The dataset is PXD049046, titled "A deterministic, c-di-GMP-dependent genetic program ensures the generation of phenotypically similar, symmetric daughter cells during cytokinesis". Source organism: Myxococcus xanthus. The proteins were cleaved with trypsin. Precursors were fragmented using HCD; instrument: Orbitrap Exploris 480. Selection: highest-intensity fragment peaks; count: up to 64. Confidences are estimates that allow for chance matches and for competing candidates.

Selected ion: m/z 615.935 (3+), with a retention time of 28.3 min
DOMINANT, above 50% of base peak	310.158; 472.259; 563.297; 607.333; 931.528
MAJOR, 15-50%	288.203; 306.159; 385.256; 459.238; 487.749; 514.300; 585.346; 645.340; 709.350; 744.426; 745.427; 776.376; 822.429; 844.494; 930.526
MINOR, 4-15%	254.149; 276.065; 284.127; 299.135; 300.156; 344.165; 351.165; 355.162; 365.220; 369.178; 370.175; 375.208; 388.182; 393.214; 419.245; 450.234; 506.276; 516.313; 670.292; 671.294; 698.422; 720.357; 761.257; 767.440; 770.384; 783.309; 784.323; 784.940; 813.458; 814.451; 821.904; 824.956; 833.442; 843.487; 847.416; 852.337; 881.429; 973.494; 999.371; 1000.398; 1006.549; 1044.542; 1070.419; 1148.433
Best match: YHGYDFSEAMMEPLR [almost certain]
Chemical formula: C82H116N20O25S2
Intensity explained: 15%
Cleavages seen: 7 of 14
Neutral mass: 1844.783 Da
Residues whose order the peaks leave open: Y1-F6, S7-E8, L14-R15
Assigned peaks: y2 288.203, y3 385.256, y4 514.300, y5 645.340, y6 776.376, b6 783.309, y7 847.416, b7-H2O 852.337, b9 1070.419
Likely also present: EGISVEVLDLR (2+, m/z 615.34): b3 300.156, y4 516.313, y6 744.426, y7 843.487, y8 930.526